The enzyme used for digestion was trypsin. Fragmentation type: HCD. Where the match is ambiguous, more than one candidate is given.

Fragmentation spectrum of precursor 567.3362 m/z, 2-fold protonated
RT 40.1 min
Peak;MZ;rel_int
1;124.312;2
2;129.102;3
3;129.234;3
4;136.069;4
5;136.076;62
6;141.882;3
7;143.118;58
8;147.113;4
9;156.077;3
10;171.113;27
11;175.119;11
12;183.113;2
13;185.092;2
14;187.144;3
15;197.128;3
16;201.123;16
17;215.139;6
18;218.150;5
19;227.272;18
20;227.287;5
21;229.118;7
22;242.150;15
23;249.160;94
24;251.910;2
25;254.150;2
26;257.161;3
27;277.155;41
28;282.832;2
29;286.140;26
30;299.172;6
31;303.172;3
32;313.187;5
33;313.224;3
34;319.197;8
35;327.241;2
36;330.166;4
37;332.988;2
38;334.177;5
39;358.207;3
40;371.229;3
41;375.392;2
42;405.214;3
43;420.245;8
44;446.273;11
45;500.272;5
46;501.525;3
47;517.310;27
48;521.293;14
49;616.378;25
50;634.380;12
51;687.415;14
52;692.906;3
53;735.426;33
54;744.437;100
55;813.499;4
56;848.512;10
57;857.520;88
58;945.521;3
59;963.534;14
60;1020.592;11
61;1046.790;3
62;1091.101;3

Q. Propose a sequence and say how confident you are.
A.
#1 LYLGAVAATVR 99%

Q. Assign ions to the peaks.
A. 136.076 [Y immonium]; 143.118 [internal LG-CO]; 171.113 [internal LG]; 175.119 [y1]; 183.113 [internal TV-H2O]; 201.123 [internal TV]; 242.150 [internal LGA]; 249.160 [a2]; 257.161 [y2-NH3]; 277.155 [b2]; 299.172 [internal GAVA]; 313.187 [internal AVAA]; 334.177 [internal YLG]; 358.207 [y3-NH3]; 405.214 [internal YLGA]; 446.273 [y4]; 517.310 [y5]; 616.378 [y6]; 687.415 [y7]; 744.437 [y8]; 857.520 [y9]; 1020.592 [y10]

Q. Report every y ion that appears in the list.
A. y1, y4, y5, y6, y7, y8, y9 and y10.

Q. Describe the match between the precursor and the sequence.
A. The mass error is -2.3 ppm, as the calculated m/z is 567.3375.